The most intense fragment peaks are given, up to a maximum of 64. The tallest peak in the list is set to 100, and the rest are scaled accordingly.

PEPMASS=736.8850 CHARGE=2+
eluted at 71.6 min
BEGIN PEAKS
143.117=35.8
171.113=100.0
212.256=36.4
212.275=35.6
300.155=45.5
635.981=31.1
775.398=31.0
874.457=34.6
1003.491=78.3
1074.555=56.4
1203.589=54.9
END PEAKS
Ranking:
- VAVEAEVDAETLAR, 0.90
Modifications: none; Formula: C62H105N17O24; Calculated mass: 1471.7518 Da; Precursor mass error: +2.4 ppm; Share of listed intensity explained: 81%; Backbone bonds with an ion: 6 of 13; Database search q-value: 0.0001; Observed mass: 1471.755 Da
Interpreted peaks: 775.398 y7, 874.457 y8, 1003.491 y9, 1074.555 y10, 1203.589 y11, 171.113 b2, 143.117 a2, 300.155 int(AVE)

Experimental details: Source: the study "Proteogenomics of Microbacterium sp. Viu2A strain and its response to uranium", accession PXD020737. The sample derives from Microbacterium sp. Proteins separated briefly by SDS-PAGE, excised as polyacrylamide bands, trypsin-digested; peptides analysed by nanoLC-MS/MS on a Q Exactive HF with a 180-min gradient. Experimental condition: strain: Viu2A. The digestion used trypsin. Measurements were performed with Q Exactive HF as the instrument.